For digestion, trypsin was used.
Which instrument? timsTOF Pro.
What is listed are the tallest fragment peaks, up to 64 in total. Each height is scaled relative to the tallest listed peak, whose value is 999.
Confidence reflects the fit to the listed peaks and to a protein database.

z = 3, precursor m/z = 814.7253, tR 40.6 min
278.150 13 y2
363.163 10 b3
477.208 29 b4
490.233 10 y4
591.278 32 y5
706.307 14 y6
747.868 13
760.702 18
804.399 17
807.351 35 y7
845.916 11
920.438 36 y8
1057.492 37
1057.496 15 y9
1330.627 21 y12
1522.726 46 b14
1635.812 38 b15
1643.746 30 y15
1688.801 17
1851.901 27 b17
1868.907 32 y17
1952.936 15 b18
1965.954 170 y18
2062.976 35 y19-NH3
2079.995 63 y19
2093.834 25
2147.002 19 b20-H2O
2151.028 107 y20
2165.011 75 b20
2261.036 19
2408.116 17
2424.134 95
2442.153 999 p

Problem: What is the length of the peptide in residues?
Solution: 22 amino acid residues.

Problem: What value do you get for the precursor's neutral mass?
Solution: First m/z − 1.00728, then × 3: 2441.154 Da.

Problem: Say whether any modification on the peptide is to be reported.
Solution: No, none to report.

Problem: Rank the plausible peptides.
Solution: YQANPPKPTDSSVHLTDTPDMK
Conf.: almost certain, 99%

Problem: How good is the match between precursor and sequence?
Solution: A theoretical m/z of 814.7250 puts the error at +0.3 ppm.